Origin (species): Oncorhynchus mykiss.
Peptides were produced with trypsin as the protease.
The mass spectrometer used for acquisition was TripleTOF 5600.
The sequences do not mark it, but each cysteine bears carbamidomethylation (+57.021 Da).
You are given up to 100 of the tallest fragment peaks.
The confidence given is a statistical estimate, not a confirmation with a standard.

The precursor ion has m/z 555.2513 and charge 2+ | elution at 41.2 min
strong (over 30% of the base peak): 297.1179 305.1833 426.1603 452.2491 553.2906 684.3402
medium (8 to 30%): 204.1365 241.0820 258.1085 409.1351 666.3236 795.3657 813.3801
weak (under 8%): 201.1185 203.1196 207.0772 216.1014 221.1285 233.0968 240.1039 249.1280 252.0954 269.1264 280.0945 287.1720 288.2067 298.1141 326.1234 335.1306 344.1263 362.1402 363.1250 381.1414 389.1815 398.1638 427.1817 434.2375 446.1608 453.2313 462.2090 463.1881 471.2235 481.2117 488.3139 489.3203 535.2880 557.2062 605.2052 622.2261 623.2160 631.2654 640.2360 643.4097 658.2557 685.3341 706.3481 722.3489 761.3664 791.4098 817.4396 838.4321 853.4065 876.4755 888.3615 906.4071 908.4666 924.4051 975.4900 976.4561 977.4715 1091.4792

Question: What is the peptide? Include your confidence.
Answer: [Gln->pyro-Glu]-QGQEMTFTGK 0.99

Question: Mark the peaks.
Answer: [(204.1365, "y2"), (233.0968, "MT internal"), (258.1085, "QE internal"), (269.1264, "a3"), (280.0945, "b3-NH3"), (287.1720, "y3-H2O"), (297.1179, "b3"), (305.1833, "y3"), (344.1263, "EMT-H2O internal"), (362.1402, "EMT internal"), (398.1638, "a4"), (409.1351, "b4-NH3"), (426.1603, "b4"), (434.2375, "y4-H2O"), (452.2491, "y4"), (462.2090, "y8-H2O^2+"), (471.2235, "y8^2+"), (481.2117, "MTFT internal"), (535.2880, "y5-H2O"), (553.2906, "y5"), (557.2062, "b5"), (640.2360, "b6-H2O"), (658.2557, "b6"), (666.3236, "y6-H2O"), (684.3402, "y6"), (795.3657, "y7-H2O"), (813.3801, "y7"), (888.3615, "b8-H2O"), (924.4051, "y8-NH3")]

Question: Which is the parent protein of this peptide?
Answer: Galectin (GSONMT00015259001, A0A060YQH4), residues 31 to 40 (not unique: other genes encoding it, 1).

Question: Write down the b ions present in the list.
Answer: b3, b4, b5 and b6.